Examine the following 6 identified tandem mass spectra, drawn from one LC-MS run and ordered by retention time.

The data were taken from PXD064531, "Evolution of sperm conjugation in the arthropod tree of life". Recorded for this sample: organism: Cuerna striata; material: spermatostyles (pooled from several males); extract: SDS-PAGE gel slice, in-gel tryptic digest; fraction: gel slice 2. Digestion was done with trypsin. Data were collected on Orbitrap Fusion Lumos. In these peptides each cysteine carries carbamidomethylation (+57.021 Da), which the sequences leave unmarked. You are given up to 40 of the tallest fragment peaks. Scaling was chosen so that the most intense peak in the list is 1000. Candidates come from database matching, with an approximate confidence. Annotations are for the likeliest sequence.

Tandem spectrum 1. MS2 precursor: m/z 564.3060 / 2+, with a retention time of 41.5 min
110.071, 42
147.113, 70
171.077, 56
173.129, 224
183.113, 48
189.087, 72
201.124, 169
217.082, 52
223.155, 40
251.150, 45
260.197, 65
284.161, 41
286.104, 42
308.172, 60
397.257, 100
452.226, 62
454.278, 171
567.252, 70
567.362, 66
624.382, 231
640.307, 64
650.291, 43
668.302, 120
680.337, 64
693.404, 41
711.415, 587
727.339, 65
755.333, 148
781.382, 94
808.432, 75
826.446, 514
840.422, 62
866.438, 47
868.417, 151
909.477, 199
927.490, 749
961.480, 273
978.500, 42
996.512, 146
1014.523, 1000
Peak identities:
y1 +K 147.113
y2 +L 260.197
y5 +GHI 567.362
b2 +TS 189.087
b8 755.333
b9 +I 868.417
b2-H2O 171.077
a8 727.339
a9 840.422
imm(H) 110.071
Proposed sequence: TSTSPSGHILK (90%)
Modifications: none; Theoretical neutral mass: 1126.5982 Da; Explained intensity: 13%; Precursor neutral mass: 1126.597 Da; Residues whose order the peaks leave open: T1-S2, T3-S6, G7-H8

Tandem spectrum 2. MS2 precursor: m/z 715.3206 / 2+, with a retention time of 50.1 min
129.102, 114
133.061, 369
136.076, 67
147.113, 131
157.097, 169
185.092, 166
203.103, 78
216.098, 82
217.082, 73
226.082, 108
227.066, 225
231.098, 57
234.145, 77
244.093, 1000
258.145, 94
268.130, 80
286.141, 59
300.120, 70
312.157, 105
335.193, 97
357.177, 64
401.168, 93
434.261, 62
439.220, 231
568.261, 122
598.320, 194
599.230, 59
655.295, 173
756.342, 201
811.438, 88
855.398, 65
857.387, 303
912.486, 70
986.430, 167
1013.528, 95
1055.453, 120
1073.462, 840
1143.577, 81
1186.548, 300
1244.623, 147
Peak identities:
y1 +K 147.113
y3 +YE 439.220
y4 +E 568.261
y5 +S 655.295
y6 +T 756.342
y7 +T 857.387
y8 +E 986.430
y9 +S 1073.462
y10 +I 1186.548
b2 +DQ 244.093
b3 +I 357.177
y1-H2O 129.102
y2-H2O 258.145
y9-H2O 1055.453
b2-H2O 226.082
b2-NH3 227.066
a2 216.098
int(TT-H2O) 185.092
int(TT) 203.103
int(SE) 217.082
int(ET) 231.098
imm(Y) 136.076
Proposed sequence: DQISETTSEYEK (99%)
Modifications: none; Theoretical neutral mass: 1428.6256 Da; Explained intensity: 70%; Precursor neutral mass: 1428.627 Da; Residues whose order the peaks leave open: D1-Q2, Y10-E11

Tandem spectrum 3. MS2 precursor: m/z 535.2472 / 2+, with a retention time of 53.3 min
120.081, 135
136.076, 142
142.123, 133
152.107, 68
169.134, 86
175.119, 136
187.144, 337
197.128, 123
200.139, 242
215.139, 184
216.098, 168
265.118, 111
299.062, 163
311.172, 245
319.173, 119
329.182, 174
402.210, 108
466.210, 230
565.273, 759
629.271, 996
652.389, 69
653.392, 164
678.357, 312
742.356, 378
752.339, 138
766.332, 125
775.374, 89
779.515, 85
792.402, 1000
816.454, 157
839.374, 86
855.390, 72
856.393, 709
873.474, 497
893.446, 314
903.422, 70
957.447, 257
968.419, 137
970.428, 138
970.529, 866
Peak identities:
y6 766.332
y8 +GF 970.428
imm(F) 120.081
Proposed sequence: VGFTEEMEK (90%)
Modifications: none; Theoretical neutral mass: 1068.4798 Da; Explained intensity: 4%; Precursor neutral mass: 1068.480 Da; Residues whose order the peaks leave open: G2-F3, T4-K9
Likely co-fragmented peptide: LTNIYM(+15.99)SGR, 2+, precursor 535.77. Ions: y1 175.119, b2 215.139, y3 319.173, b3 329.182, y4 466.210, y5 629.271, y6 742.356, y7 856.393, y8 957.447

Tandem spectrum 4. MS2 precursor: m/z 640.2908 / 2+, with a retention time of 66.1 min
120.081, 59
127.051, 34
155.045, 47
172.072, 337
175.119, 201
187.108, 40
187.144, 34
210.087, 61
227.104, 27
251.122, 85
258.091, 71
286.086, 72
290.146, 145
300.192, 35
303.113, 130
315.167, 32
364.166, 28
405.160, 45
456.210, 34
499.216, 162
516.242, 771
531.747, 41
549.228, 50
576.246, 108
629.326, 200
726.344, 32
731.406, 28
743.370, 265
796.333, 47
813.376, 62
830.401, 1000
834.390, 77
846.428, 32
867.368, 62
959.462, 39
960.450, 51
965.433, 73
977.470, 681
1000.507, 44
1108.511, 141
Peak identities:
y1 +R 175.119
y2 +D 290.146
y4 +PE 516.242
y5 +L 629.326
y5++ 315.167
y6 +N 743.370
y7 +S 830.401
y8 +F 977.470
y9 +M 1108.511
b2 +GN 172.072
b3 +M 303.113
y4-NH3 499.216
y6-NH3 726.344
y7-NH3 813.376
y8-H2O 959.462
y8-NH3 960.450
b2-NH3 155.045
b3-NH3 286.086
int(PE) 227.104
imm(F) 120.081
Proposed sequence: GNMFSNLPEDR (99%)
Modifications: none; Theoretical neutral mass: 1278.5663 Da; Explained intensity: 81%; Precursor neutral mass: 1278.567 Da; Residues whose order the peaks leave open: G1-N2, P8-E9
Likely co-fragmented peptide: SVLLAGYPDCGK, 2+, precursor 640.32. Ions: b2 187.108, b3 300.192, y3 364.166, y5 576.246, y7 796.333, y8 867.368

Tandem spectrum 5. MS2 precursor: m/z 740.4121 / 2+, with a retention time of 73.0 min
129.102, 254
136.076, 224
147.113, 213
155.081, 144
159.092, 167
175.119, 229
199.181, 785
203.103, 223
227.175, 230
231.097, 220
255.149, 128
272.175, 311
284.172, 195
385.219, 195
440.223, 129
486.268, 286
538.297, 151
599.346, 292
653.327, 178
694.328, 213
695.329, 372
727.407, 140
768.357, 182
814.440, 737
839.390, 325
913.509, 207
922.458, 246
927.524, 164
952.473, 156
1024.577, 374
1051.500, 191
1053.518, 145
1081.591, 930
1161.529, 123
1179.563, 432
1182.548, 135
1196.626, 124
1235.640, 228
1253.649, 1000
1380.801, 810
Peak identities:
y1 +K 147.113
y2 +H 284.172
y3 +T 385.219
y4 +T 486.268
y5 +L 599.346
y6 +Q 727.407
y7 +S 814.440
y8 +L 927.524
y9 +P 1024.577
y10 +G 1081.591
y11 +D 1196.626
y12 +G 1253.649
b2 +LL 227.175
y1-H2O 129.102
y12-H2O 1235.640
a2 199.181
int(GP) 155.081
int(TT) 203.103
Proposed sequence: LLGDGPLSQLTTHK (99%)
Modifications: none; Theoretical neutral mass: 1478.8093 Da; Explained intensity: 55%; Precursor neutral mass: 1478.810 Da; Residues whose order the peaks leave open: none

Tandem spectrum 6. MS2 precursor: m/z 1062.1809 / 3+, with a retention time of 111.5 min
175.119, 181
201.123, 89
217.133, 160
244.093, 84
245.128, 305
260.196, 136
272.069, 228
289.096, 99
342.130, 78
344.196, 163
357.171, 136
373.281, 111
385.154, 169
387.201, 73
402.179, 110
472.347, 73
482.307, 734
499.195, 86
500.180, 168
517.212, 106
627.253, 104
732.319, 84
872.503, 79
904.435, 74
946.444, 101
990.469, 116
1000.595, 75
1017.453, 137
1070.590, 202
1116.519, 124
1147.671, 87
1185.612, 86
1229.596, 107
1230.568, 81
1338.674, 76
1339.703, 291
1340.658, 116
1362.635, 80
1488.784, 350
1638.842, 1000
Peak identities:
y2 +LK 260.196
y3 +L 373.281
y4 +V 472.347
y8 872.503
y9 +K 1000.595
y10 +F 1147.671
y13 +PDE 1488.784
b2 +QC 289.096
b3 +I 402.179
b4 +D 517.212
b2-NH3 272.069
b3-NH3 385.154
b4-H2O 499.195
b4-NH3 500.180
b5-H2O 627.253
int(PDE) 342.130
int(PDEFKD) 732.319
Proposed sequence: QCIDQIQNGFFSSGNPDEFKDVADVLLK (90%)
Modifications: only the fixed ones; Theoretical neutral mass: 3183.5183 Da; Explained intensity: 32%; Precursor neutral mass: 3183.521 Da; Residues whose order the peaks leave open: Q1-C2, Q5-N15, P16-E18, D21-D24, L27-K28